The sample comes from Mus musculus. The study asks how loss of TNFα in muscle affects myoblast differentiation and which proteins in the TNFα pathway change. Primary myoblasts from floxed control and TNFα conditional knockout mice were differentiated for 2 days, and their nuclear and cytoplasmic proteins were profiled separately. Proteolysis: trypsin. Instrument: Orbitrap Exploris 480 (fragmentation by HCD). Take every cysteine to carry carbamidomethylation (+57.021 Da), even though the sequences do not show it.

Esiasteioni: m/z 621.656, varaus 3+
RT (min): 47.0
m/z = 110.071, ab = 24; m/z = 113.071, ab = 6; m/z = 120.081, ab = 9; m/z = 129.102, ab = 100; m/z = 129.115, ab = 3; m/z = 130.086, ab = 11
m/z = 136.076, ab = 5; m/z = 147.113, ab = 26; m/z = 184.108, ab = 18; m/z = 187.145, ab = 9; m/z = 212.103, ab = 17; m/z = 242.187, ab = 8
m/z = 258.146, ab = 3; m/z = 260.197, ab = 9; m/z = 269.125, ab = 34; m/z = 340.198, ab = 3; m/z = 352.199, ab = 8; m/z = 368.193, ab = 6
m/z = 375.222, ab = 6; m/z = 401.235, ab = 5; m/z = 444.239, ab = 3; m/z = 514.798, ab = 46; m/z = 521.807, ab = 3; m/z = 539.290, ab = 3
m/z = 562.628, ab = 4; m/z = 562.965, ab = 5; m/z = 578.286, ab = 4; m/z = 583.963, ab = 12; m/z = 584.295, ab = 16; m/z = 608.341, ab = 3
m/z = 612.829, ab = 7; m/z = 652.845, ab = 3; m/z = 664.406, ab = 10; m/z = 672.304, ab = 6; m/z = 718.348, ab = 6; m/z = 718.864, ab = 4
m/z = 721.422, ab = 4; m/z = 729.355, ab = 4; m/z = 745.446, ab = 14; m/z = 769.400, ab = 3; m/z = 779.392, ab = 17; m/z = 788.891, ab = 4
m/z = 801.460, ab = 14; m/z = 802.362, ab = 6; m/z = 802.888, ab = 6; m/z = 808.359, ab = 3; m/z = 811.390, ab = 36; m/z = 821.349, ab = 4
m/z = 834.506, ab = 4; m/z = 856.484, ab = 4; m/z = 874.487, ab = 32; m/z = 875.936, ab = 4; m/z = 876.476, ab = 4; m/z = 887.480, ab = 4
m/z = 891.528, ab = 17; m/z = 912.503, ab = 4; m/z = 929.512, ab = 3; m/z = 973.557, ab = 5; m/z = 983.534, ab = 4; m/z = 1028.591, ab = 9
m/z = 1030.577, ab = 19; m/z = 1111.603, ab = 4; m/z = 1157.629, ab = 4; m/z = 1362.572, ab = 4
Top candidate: LKGEMM(ox)DLQHGSLFLK
Confidence in the match: 0.75
Other possibilities: LKGEM(ox)MDLQHGSLFLK (prob. 0.25)
Localization is not certain.
Source protein: L-lactate dehydrogenase A chain (Ldha, P06151)
Position in protein: 58-73
Assignments (best match): 110.071 [H immonium], 120.081 [F immonium], 129.102 [y1-H2O], 130.086 [y1-NH3], 147.113 [y1], 242.187 [b2], 258.146 [int(GSL)], 260.197 [y2], 401.235 [y7 2+], 521.807 [y9 2+], 583.963 [y15 3+], 584.295 [y15 3+ iso1], 652.845 [y11 2+], 664.406 [y6], 672.304 [b12 2+], 718.348 [y12 2+], 779.392 [y14-CH4SO 2+], 801.460 [y7], 802.888 [y14-NH3 2+], 811.390 [y14 2+], 821.349 [b7], 912.503 [y8-NH3], 929.512 [y8], 1157.629 [y10]